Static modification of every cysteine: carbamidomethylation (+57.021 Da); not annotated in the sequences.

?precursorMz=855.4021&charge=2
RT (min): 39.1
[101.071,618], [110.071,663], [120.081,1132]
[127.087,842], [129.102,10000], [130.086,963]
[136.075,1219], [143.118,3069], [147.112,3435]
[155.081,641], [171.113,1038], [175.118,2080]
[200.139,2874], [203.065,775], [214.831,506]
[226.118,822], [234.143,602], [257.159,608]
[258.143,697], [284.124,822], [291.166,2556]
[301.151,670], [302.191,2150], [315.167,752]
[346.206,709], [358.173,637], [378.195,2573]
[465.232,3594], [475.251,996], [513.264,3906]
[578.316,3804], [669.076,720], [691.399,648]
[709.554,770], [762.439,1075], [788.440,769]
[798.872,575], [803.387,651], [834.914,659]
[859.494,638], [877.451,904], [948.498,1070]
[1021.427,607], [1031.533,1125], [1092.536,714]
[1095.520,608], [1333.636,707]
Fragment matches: 129.10 = y1-H2O | 578.32 = y6 | 465.23 = y5 | 147.11 = y1 | 378.20 = y4 | 291.17 = y3 | 1031.53 = y11-CH4SO | 762.44 = y8 | 948.50 = y10 | 130.09 = y1-NH3 | 877.45 = y9 | 691.40 = y7 | 1095.52 = y11 | 234.14 = y2 | 798.87 = y15^2
Candidate: [+42.0106]-AKDEEM[+15.9949]ADAILSSGSK
Probability: 0.99
Mods: acetylation on the N-terminus and oxidation on M6 | Molecular formula: C69H116N18O30S | Calculated monoisotopic mass: 1708.7825 Da | Explained intensity: 49% | Observed mass: 1708.790 Da

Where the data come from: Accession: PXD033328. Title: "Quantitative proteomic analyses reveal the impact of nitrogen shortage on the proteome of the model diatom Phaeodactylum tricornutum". Material from Phaeodactylum tricornutum was analysed. Digestion was done with trypsin. Instrument = Q Exactive HF; fragmentation = HCD.